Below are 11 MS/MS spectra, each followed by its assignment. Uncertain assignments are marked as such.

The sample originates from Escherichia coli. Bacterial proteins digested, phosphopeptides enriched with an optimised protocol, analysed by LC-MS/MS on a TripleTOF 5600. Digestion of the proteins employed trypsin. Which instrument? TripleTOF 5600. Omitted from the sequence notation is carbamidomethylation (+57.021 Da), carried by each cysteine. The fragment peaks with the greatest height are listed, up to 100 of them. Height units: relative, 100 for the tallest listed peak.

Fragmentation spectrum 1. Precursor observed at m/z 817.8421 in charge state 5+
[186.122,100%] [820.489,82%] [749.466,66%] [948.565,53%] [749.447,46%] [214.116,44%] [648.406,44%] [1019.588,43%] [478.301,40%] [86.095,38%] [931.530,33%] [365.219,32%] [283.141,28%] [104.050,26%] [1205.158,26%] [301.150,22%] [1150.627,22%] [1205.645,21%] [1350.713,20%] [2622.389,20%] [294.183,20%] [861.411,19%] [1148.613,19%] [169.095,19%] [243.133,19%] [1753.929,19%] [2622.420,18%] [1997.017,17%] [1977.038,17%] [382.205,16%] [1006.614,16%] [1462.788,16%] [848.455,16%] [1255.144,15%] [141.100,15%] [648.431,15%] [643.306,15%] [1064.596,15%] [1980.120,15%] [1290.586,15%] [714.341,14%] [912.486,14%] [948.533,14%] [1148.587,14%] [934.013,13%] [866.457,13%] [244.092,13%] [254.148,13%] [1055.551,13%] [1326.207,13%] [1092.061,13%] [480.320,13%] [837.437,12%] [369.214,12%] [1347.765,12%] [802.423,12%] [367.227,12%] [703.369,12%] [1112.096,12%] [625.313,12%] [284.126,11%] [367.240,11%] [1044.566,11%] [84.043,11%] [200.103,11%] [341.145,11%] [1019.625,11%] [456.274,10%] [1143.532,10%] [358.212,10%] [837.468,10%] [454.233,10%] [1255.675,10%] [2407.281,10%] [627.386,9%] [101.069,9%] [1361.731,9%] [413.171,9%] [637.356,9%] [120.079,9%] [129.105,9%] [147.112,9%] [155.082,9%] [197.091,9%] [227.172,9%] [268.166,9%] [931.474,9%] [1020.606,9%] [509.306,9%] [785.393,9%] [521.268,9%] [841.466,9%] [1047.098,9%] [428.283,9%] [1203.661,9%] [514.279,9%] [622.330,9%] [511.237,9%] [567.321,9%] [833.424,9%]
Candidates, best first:
1. NVSVNEPFFQGHFPGKPIFPGVLILEAMAQATGILAFK	0.90
Precursor mass error: +2.3 ppm
Organism: Escherichia coli
Identified fragments: y1 = 147.112, y2 = 294.183, y3 = 365.219, y4 = 478.301, y6 = 648.406, y7 = 749.447, y8 = 820.489, y9 = 948.565, y10 = 1019.588, y11 = 1150.627, y13 = 1350.713, b2 = 214.116, b3 = 301.150, b6 = 643.306, b23 2+ = 1255.144, b24 = 2622.389, b25 3+ = 912.486, y9-NH3 = 931.530, y12-H2O = 1203.661, y37-H2O 2+ = 1977.038, b2-NH3 = 197.091, b3-H2O = 283.141, b3-NH3 = 284.126, b4-H2O = 382.205, a2 = 186.122, int(PG) = 155.082, int(AQ) = 200.103, int(LE) = 243.133, int(NE) = 244.092, int(PGV) = 254.148, int(NEP) = 341.145, int(PIF) = 358.212, int(PGVLI) = 480.320, Imm-E-H2O = 84.043, Imm-L/I = 86.095, Imm-Q = 101.069, Imm-M = 104.050, Imm-F = 120.079

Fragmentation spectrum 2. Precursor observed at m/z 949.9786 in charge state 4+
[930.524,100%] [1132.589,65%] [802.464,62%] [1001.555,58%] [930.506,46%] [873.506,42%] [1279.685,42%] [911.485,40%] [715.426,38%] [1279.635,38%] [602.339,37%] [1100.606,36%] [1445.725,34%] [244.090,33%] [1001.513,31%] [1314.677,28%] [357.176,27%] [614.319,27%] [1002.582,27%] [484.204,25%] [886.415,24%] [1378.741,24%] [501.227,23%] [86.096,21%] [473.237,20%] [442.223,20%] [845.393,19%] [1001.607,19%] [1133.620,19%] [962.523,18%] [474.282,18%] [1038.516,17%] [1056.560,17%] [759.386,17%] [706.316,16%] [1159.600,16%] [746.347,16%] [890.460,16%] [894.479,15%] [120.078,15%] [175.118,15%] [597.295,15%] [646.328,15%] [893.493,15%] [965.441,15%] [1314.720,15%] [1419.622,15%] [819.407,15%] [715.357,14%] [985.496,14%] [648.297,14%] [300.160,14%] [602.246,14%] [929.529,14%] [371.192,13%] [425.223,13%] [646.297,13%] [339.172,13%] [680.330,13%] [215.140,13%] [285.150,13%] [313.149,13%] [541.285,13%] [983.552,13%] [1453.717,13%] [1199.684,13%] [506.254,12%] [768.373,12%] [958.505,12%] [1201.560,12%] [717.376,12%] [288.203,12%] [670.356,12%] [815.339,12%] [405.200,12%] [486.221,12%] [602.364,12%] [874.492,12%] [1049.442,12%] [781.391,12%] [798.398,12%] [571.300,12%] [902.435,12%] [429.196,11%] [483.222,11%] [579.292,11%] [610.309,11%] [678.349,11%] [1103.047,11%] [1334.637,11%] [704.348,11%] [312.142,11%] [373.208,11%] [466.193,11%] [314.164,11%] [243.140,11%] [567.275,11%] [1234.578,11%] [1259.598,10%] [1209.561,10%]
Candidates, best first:
1. SENGLLTTIACGPTGEVNYALEGAVFMAGASIQWLR	0.90
Precursor mass error: +6.6 ppm
Organism: Escherichia coli
Identified fragments: y1 = 175.118, y2 = 288.203, y3 = 474.282, y4 = 602.339, y5 = 715.426, y6 = 802.464, y7 = 873.506, y8 = 930.524, y9 = 1001.555, y10 = 1132.589, y11 = 1279.685, y12 = 1378.741, b5 = 501.227, b6 = 614.319, b7 = 715.357, y9-H2O = 983.552, b5-H2O = 483.222, b5-NH3 = 484.204, b6-NH3 = 597.295, b8-H2O = 798.398, b9-H2O = 911.485, a5 = 473.237, int(GPTG) = 313.149, int(EGAV) = 357.176, int(ALEG) = 371.192, Imm-L/I = 86.096, Imm-F = 120.078

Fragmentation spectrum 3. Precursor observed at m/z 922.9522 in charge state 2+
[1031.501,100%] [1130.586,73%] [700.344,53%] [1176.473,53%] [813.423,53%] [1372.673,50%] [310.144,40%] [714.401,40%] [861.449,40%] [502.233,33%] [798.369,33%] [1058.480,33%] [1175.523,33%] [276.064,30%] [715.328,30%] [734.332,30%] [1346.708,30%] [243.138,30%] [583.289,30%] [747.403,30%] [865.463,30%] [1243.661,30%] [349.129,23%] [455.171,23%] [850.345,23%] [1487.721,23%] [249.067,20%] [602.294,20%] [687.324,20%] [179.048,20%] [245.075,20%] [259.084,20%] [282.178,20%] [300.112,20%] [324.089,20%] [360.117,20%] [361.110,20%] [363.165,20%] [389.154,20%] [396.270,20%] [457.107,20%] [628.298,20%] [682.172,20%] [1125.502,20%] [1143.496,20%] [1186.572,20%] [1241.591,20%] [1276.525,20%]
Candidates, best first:
1. DKNDEIVSMLGASYFR	0.90
Precursor mass error: +6.7 ppm
Organism: Escherichia coli
Identified fragments: y6 = 700.344, y7 = 813.423, y9 = 1031.501, y10 = 1130.586, y11 = 1243.661, y12 = 1372.673, y13 = 1487.721, b6 = 715.328, b12-H2O 2+ = 628.298

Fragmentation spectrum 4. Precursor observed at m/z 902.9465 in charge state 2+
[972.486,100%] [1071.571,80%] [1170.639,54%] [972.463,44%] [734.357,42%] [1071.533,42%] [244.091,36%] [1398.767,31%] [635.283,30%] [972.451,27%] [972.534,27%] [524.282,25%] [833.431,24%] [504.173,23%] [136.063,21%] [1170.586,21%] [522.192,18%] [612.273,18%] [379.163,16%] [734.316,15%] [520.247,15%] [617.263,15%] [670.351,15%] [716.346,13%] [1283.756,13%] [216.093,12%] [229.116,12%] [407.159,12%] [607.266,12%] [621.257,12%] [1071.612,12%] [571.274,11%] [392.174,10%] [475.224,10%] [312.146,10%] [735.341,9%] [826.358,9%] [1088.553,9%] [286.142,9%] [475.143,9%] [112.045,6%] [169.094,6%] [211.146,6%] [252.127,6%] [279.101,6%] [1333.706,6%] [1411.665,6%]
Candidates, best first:
1. DGAYDLVVPSTYYVDK	0.90
Precursor mass error: +12.0 ppm
Organism: Escherichia coli
Identified fragments: y4 = 524.282, y8 = 972.463, y9 = 1071.533, y10 = 1170.586, b3 = 244.091, b4 = 407.159, b5 = 522.192, b5-H2O = 504.173, b6-H2O = 617.263, a4 = 379.163

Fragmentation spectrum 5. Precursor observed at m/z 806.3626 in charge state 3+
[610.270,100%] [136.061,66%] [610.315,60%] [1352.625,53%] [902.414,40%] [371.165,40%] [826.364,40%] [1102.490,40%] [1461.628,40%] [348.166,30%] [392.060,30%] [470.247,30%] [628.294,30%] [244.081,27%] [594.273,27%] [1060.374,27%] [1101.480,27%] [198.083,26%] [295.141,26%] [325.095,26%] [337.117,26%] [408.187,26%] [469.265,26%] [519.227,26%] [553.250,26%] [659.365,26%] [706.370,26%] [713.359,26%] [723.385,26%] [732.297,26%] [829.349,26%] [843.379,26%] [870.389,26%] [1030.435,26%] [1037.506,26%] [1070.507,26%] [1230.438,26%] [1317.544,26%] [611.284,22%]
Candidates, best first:
1. NGQAVGTNTIGSSEACM(ox)LGGM(ox)AMK	0.45
2. NGQAVGTNTIGSSEACM(ox)LGGMAM(ox)K	0.40
The doubt is over which residue is modified.
Identified fragments (best match): y5 = 553.250, y6 = 610.270, y8 = 870.389, y9 = 1030.435, y12 = 1317.544, b4 = 371.165, b7 = 628.294, b9 = 843.379, y16-H2O 2+ = 829.349, b7-NH3 = 611.284, b9-NH3 = 826.364

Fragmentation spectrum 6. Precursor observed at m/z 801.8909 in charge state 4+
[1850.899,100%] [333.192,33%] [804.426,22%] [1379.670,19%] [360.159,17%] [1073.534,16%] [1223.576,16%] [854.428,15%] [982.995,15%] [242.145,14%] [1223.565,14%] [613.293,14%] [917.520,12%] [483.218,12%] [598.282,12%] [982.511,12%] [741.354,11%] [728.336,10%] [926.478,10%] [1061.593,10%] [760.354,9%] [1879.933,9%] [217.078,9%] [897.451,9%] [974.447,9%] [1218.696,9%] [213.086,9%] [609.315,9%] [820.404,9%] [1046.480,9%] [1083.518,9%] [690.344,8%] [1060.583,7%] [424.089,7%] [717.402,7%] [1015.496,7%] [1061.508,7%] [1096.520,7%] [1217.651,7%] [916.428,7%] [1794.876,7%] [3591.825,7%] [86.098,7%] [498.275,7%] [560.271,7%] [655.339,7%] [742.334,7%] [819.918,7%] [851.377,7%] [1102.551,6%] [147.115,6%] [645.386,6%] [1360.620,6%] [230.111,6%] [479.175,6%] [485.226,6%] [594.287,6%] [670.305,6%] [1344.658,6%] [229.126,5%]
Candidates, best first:
1. IQQQQDIDNGTLPDFISETASIRDADWK	0.90
Precursor mass error: -0.8 ppm
Organism: Escherichia coli
Identified fragments: y1 = 147.115, y2 = 333.192, y14 2+ = 819.918, y16 = 1850.899, y17 3+ = 655.339, y19 2+ = 1061.508, b2 = 242.145, b4 = 498.275, b6 = 741.354, b7 = 854.428, b9 = 1083.518, y22-H2O 2+ = 1223.576, b11-H2O = 1223.565, int(PDF) = 360.159, int(PDFIS) = 560.271, Imm-L/I = 86.098

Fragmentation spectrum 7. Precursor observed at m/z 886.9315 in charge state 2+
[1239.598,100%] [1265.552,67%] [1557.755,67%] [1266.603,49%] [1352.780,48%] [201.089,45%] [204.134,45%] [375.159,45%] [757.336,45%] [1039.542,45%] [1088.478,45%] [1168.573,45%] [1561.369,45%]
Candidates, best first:
1. EQYLAELAQHEQEGK	0.60
Identified fragments: y2 = 204.134, y10 = 1168.573, y11 = 1239.598

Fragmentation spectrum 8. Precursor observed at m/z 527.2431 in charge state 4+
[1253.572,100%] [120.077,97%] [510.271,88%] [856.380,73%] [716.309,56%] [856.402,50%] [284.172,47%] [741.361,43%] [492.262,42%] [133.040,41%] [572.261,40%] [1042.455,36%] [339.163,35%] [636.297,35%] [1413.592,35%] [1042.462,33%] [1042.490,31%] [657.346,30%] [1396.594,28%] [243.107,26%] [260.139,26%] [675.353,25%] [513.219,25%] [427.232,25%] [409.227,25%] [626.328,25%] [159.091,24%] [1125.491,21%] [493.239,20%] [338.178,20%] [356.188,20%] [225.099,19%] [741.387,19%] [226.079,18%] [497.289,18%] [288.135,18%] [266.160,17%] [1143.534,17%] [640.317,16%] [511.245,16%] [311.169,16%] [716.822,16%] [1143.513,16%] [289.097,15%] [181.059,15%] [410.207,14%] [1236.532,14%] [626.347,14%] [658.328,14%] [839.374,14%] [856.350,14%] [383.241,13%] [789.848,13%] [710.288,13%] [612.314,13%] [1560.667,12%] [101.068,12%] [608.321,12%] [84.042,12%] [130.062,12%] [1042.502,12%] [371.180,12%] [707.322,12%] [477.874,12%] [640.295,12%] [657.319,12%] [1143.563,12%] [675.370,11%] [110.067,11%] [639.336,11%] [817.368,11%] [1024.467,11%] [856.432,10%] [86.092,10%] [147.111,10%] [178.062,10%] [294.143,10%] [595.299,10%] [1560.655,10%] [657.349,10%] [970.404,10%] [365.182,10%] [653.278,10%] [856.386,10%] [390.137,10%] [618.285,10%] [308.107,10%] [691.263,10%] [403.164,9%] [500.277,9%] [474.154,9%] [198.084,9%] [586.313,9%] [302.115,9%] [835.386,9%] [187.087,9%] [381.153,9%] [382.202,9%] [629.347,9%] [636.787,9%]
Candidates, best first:
1. QNLATFCQTWDDENVHK	0.99
Precursor mass error: +7.6 ppm
Identified fragments: y1 = 147.111, y2 = 284.172, y3 = 383.241, y4 = 497.289, y5 = 626.328, y6 = 741.361, y6 2+ = 371.180, y7 = 856.380, y8 = 1042.462, y9 = 1143.513, y9 2+ = 572.261, y10 2+ = 636.297, y11 2+ = 716.309, y11 3+ = 477.874, y12 2+ = 789.848, b2 = 243.107, b3 = 356.188, b4 = 427.232, b6 = 675.353, b7 = 835.386, y5-H2O = 608.321, y7-NH3 = 839.374, y8-H2O = 1024.467, y8-NH3 2+ = 513.219, y9-H2O = 1125.491, y10-H2O = 1253.572, y11-H2O = 1413.592, y12-H2O = 1560.655, b2-H2O = 225.099, b2-NH3 = 226.079, b3-H2O = 338.178, b3-NH3 = 339.163, b4-H2O = 409.227, b4-NH3 = 410.207, b5-H2O = 510.271, b5-NH3 = 511.245, b6-H2O = 657.346, b6-NH3 = 658.328, b7-H2O = 817.368, int(TW-CO) = 260.139, int(TW) = 288.135, int(CQ) = 289.097, int(WD) = 302.115, int(FC) = 308.107, int(TWD) = 403.164, Imm-W = 159.091

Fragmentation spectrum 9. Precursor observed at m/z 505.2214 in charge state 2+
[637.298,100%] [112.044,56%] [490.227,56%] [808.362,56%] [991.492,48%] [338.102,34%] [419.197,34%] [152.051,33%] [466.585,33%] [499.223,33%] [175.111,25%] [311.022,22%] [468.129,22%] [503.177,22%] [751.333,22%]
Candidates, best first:
1. GGSGNFAEDR	0.90
Precursor mass error: +2.1 ppm
Identified fragments: y4 = 490.227, y5 = 637.298, y6 = 751.333, y7 = 808.362

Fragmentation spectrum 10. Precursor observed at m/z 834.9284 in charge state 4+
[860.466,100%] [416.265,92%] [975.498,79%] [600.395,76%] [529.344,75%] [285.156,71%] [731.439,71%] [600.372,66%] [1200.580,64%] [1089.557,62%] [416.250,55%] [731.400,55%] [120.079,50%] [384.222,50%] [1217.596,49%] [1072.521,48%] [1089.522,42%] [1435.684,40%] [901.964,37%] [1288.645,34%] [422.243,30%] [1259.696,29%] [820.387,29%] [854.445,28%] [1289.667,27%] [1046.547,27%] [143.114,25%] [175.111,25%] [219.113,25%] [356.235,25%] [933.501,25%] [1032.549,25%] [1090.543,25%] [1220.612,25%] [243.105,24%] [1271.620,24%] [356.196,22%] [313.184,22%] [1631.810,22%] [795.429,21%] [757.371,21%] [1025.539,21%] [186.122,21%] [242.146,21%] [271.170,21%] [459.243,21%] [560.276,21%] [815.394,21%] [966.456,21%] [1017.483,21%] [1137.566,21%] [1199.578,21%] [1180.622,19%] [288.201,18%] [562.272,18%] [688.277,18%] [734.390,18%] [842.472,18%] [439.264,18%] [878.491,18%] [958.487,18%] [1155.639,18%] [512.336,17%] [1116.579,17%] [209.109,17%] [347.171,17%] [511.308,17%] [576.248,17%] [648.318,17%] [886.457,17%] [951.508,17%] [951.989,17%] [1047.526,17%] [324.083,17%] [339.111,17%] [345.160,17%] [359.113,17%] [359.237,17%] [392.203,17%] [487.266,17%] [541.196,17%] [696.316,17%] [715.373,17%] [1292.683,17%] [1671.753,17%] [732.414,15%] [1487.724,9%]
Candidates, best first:
1. GLNVMQNLLTAHPDVQAVFAQNDEMALGALR	0.99
Precursor mass error: +2.7 ppm
Organism: Escherichia coli
Identified fragments: y2 = 288.201, y3 = 359.237, y4 = 416.265, y5 = 529.344, y6 = 600.372, y8 = 860.466, y9 = 975.498, y10 = 1089.522, y11 = 1217.596, y12 = 1288.645, y13 = 1435.684, b3 = 285.156, b4 = 384.222, b7 = 757.371, b11 = 1155.639, b12 = 1292.683, b17 2+ = 901.964, b18 2+ = 951.508, y10-NH3 = 1072.521, y11-H2O = 1199.578, y11-NH3 = 1200.580, y12-NH3 = 1271.620, y30-NH3 2+ = 1631.810, b14-NH3 = 1487.724, int(FA) = 219.113, int(NVM) = 345.160, int(FAQ) = 347.171, int(QNL) = 356.196, Imm-F = 120.079

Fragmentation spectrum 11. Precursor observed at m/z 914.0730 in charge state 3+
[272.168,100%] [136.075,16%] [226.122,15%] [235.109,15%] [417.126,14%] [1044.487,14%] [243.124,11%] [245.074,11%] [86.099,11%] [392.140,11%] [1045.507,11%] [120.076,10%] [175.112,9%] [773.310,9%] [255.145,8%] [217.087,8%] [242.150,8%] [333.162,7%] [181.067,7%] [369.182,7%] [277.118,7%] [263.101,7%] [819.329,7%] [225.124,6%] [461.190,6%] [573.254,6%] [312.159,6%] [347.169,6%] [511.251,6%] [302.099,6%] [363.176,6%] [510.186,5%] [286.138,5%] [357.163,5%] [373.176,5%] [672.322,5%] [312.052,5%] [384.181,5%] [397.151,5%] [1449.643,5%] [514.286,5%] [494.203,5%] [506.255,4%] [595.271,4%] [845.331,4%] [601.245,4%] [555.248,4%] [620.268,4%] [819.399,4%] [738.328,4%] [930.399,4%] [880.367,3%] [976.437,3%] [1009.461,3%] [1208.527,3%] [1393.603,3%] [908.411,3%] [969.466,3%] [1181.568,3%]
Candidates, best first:
1. DEDGLAIDFEIEGEYPQFGNNDPR	0.90
Precursor mass error: +1.3 ppm
Organism: Escherichia coli
Identified fragments: y2 = 272.168, y9 = 1044.487, y12 = 1393.603, b2 = 245.074, b4 = 417.126, b6 = 601.245, b9 = 976.437, y2-NH3 = 255.145, y3-H2O = 369.182, y8-NH3 = 930.399, y10-H2O 2+ = 595.271, a6 = 573.254, precursor-NH3 3+ = 908.411, int(DF-CO) = 235.109, int(GLA) = 242.150, int(DF) = 263.101, int(FE) = 277.118, int(DGL) = 286.138, int(EDG) = 302.099, Imm-L/I = 86.099, Imm-Y = 136.075